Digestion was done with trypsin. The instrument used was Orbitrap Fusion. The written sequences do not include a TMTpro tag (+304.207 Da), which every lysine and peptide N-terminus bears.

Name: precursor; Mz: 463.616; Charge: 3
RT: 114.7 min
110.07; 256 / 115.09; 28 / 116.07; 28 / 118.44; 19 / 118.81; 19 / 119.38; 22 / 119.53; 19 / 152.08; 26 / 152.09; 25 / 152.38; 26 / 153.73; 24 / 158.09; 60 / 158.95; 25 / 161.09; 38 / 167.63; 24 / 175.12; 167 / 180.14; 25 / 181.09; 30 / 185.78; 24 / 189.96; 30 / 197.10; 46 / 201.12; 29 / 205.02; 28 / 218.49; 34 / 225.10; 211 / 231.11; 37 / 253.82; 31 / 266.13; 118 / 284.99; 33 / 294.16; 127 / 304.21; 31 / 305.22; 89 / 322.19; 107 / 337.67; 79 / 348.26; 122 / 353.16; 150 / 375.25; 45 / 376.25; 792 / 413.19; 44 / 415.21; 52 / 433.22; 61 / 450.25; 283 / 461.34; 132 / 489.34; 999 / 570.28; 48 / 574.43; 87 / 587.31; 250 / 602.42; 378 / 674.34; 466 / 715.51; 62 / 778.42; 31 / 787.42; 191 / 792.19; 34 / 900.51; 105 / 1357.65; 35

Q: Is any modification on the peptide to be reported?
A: No reportable modification.

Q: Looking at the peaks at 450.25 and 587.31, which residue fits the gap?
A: Here the gap is 137.06, a match for histidine (H) with its residue mass of 137.06.

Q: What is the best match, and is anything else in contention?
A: ALLLSHQFR
Match confidence: firm

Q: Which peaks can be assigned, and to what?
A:
immonium H: 110.07
y1-NH3: 158.09
y1: 175.12
int. SH-CO: 197.10
int. LS: 201.12
int. SH: 225.10
int. HQ: 266.13
y4 2+: 294.16
cleaved tag: 305.22
y2: 322.19
y5 2+: 337.67
a1: 348.26
int. SHQ: 353.16
b1: 376.25
int. HQF: 413.19
y3-NH3: 433.22
y3: 450.25
a2: 461.34
b2: 489.34
y4-NH3: 570.28
a3: 574.43
y4: 587.31
b3: 602.42
y5: 674.34
b4: 715.51
y6: 787.42
y7: 900.51

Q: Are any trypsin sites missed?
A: There are none.

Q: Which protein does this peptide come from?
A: Transmembrane protein 201 (Tmem201, A2A8U2), residues 184 to 192.